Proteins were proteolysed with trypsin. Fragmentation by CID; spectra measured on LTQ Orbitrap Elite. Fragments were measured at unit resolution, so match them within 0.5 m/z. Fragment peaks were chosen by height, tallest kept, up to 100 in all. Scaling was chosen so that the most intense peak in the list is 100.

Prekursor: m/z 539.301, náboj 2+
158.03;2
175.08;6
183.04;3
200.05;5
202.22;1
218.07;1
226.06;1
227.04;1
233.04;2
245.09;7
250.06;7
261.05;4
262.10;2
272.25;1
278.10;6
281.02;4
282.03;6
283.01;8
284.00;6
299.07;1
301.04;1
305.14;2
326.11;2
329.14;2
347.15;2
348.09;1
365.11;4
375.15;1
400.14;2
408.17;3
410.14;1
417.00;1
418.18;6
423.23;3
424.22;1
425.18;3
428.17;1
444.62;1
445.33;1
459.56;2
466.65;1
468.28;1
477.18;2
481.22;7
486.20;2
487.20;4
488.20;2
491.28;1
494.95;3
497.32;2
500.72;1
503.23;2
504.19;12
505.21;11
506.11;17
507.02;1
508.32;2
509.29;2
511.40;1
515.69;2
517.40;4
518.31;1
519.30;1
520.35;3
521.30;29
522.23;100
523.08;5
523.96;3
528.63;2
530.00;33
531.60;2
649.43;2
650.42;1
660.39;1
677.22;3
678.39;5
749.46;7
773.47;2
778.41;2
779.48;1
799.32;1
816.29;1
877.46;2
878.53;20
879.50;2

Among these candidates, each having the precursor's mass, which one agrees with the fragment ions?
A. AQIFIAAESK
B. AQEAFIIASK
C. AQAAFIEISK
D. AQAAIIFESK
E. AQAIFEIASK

Answer: B, AQEAFIIASK. b and y ions that find a matching peak: 4 for A, 13 for B, 4 for C, 3 for D and 9 for E.

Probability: 0.99
Identified fragments: 183.04 b2-NH3, 200.05 b2, 329.14 b3, 418.18 y4, 504.19 y9²⁺, 530.00 p-H2O²⁺, 678.39 y6, 749.46 y7, 878.53 y8, 879.50 y8 13C